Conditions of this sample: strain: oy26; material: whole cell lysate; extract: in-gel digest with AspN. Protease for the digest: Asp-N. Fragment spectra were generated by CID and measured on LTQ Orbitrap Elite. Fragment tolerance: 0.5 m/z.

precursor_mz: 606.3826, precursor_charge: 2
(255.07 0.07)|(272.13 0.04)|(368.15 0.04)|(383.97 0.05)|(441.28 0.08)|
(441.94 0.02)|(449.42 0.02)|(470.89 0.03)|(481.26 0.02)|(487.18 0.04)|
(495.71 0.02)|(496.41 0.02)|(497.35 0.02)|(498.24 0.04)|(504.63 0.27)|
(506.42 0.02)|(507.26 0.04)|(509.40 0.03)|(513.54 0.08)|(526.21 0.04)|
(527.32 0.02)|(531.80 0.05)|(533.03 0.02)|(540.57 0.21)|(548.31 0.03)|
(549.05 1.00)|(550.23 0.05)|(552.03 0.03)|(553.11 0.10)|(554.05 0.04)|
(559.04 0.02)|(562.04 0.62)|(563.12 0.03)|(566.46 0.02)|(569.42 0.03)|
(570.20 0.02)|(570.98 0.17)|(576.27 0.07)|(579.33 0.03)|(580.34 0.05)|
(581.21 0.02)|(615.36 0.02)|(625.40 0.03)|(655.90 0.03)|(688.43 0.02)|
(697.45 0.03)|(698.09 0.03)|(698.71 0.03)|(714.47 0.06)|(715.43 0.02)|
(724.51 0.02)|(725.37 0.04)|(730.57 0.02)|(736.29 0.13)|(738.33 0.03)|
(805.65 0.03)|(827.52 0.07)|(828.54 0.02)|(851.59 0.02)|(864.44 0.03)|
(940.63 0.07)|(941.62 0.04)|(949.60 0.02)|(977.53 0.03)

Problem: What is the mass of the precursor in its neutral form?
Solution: Mass (neutral) 1210.751 Da, computed as (m/z − 1.00728) × 2.

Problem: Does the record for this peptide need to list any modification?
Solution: None.

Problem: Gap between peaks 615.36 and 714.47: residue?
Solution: For a gap of 99.11, the match is valine (V), with residue mass 99.07.

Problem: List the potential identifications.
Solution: DRILVQRIKA (99%)

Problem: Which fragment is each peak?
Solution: 549.05 is y9++ | 562.04 is b9++ | 441.28 is b7++ | 940.63 is y8 | 255.07 is b2-NH3 | 827.52 is y7 | 714.47 is y6 | 580.34 is b5-NH3 | 498.24 is b4 | 941.62 is y8 M+1 | 368.15 is b3-NH3 | 272.13 is b2 | 725.37 is b6 | 977.53 is b8-NH3 | 579.33 is b5-H2O | 864.44 is b7-NH3 | 615.36 is y5 | 481.26 is b4-NH3 | 581.21 is b5-NH3 M+1 | 715.43 is y6 M+1 | 828.54 is y7 M+1